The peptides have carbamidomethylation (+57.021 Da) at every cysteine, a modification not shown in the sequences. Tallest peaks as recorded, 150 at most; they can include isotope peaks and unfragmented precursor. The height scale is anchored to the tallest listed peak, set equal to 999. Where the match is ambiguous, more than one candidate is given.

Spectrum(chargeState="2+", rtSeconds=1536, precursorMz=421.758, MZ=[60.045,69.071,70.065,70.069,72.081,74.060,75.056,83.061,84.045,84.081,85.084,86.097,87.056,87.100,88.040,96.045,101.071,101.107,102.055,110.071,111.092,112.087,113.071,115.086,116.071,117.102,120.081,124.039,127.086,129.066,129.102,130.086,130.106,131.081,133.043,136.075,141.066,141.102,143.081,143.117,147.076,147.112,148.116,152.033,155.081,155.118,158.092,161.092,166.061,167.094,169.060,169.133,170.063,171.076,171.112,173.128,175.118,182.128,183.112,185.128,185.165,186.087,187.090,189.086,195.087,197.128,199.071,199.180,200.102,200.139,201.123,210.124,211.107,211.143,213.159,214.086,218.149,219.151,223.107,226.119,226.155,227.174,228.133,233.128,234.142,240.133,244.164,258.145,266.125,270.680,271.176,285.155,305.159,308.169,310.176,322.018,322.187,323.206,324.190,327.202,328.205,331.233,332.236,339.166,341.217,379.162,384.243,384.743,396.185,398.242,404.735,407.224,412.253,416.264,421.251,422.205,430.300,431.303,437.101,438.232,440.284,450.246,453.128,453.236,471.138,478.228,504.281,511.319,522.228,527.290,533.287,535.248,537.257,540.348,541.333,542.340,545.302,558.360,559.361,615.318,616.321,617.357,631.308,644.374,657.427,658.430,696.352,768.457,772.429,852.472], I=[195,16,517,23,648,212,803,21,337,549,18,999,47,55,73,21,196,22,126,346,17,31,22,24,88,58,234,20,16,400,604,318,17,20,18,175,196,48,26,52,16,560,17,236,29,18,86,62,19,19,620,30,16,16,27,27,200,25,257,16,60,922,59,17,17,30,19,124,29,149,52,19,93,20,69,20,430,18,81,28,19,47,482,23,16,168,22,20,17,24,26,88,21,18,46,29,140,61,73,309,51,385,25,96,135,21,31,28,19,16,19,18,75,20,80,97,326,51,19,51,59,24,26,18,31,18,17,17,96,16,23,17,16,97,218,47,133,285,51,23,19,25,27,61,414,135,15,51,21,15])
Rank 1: GQVQVLAK
Chance of being right: 0.99
Could also be: none close
Modified residues: none | Formula: C37H67N11O11 | Intensity explained: 58% | From protein: APMAP (MEDL_41583, A0A8S3T417) | Protein positions: 120-127 | Organism: Mytilus edulis | Stretches of unproven order: G1-Q2
Ions assigned: 72.081 (Imm-V) | 84.045 (Imm-Q-NH3) | 84.081 (Imm-K-NH3) | 85.084 (Imm-K-NH3+i) | 86.097 (Imm-L/I) | 87.100 (Imm-L/I+i) | 101.071 (Imm-Q) | 101.107 (Imm-K) | 129.102 (y1-H2O) | 130.086 (y1-NH3) | 130.106 (y1-H2O+i) | 147.112 (y1) | 148.116 (y1+i) | 158.092 (a2) | 169.060 (b2-NH3) | 170.063 (b2-NH3+i) | 185.128 (internal LA) | 185.165 (internal VL-CO) | 186.087 (b2) | 187.090 (b2+i) | 200.139 (y2-H2O) | 201.123 (y2-NH3) | 213.159 (internal VL) | 218.149 (y2) | 219.151 (y2+i) | 228.133 (internal QV) | 285.155 (b3) | 327.202 (internal VQV) | 328.205 (internal VQV+i) | 331.233 (y3) | 332.236 (y3+i) | 341.217 (internal QVL) | 396.185 (b4-NH3) | 412.253 (internal QVLA) | 430.300 (y4) | 431.303 (y4+i) | 440.284 (internal VQVL) | 541.333 (y5-NH3) | 542.340 (y5-NH3+i) | 558.360 (y5) | 559.361 (y5+i) | 657.427 (y6) | 658.430 (y6+i) | 768.457 (y7-NH3)

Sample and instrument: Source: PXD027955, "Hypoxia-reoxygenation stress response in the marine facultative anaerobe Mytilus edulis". This sample is of Mytilus edulis origin. The digesting enzyme was trypsin. Run on Q Exactive.